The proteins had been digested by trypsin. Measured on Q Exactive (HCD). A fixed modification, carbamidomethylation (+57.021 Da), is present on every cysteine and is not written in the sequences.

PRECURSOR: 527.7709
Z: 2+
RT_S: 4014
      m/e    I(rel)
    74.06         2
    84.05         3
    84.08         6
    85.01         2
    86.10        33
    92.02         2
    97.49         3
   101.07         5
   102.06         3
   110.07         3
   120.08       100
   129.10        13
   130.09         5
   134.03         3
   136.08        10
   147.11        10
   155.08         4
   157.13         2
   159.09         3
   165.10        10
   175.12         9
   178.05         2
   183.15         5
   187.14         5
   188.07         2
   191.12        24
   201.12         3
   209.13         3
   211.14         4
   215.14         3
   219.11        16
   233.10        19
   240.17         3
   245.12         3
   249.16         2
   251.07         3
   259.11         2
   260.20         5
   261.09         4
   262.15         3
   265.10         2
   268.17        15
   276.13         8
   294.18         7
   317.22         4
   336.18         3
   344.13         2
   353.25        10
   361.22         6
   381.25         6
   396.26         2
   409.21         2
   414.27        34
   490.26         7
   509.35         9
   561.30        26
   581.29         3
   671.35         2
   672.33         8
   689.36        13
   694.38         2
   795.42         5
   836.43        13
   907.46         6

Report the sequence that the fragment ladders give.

The precursor, m/z 527.7709 with charge state 2+, has neutral mass 1053.527 Da.

In the y series, reading runs from the C-terminus and begins at water plus a proton (19.018):
y1 175.12: +156.10 = R
y2 262.15: +87.03 = S
y3 361.22: +99.07 = V
y4 490.26: +129.04 = E
y5 561.30: +71.04 = A
y6 689.36: +128.06 = Q
y7 836.43: +147.07 = F
y8 907.46: +71.03 = A
Gap between the last y ion and the whole peptide (MH+): 147.07 = F

FAFQAEVSR, calculated mass 1053.524 Da, is the peptide that was matched.

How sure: very high
Identified fragments:
  120.08 imm. F
  561.30 y5+
  191.12 a2+
  219.11 b2+
  689.36 y6+
  836.43 y7+
  175.12 y1+
  672.33 y6-NH3+
  276.13 int(FQ)
  490.26 y4+
  361.22 y3+
  907.46 y8+
  101.07 imm. Q
  245.12 y2-NH3+
  84.05 imm. E-H2O
  102.06 imm. E
  336.18 y6-H2O++
  262.15 y2+
  671.35 y6-H2O+